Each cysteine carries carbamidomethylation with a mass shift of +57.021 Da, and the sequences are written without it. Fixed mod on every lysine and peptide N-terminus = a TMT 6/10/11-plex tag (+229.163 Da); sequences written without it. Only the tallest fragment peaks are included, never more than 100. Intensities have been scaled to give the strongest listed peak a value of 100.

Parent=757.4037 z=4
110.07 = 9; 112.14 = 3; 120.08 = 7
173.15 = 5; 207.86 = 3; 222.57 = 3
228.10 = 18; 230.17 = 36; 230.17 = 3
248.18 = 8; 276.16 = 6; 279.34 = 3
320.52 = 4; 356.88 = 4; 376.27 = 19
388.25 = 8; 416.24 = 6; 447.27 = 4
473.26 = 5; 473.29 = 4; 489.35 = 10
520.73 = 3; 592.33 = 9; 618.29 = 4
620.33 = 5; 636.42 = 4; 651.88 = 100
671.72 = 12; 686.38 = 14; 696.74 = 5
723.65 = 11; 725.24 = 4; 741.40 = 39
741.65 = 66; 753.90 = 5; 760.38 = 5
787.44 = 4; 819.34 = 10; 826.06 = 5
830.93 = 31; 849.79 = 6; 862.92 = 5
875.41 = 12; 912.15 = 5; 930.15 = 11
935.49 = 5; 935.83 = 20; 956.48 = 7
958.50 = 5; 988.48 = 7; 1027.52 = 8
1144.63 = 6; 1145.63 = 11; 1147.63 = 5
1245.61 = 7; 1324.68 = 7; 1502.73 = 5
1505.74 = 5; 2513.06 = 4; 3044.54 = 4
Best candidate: WGFGM(+15.99)DEALKDPVGREQFLK
Estimated confidence: 90%
Share of listed intensity explained: 53% | Protein match: Regulator of G-protein signaling 7 (Rgs7, O54829) | Taxon: Mus musculus | Neutral mass: 3025.586 Da | Order not fixed by the main ion series: G4-D6, E7-D11, P12-Q17
Matched peaks: 120.08: imm. F, 230.17: whole tag, 376.27: y1, 388.25: a1, 416.24: b1, 473.26: b2, 489.35: y2, 592.33: a3, 620.33: b3, 636.42: y3, 651.88: y9^2, 696.74: y14^3, 741.40: precursor-CH4SO^4, 741.65: precursor-CH4SO^4 isotope, 760.38: b5-CH4SO, 862.92: b11^2, 875.41: b6-CH4SO

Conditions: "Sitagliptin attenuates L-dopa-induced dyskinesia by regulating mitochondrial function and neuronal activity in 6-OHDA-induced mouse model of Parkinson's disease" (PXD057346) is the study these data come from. Taxonomy: Mus musculus. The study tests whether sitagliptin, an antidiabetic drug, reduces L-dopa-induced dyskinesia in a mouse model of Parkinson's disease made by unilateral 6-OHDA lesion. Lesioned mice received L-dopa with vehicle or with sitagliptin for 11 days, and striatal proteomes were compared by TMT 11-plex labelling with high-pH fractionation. Recorded for this sample: run type: fraction series; material: striatum; mixed conditions: vehicle + L-dopa and sitagliptin + L-dopa; fraction: fraction 11. The proteins were cleaved with trypsin. MS/MS on Orbitrap Exploris 240, fragmentation by HCD.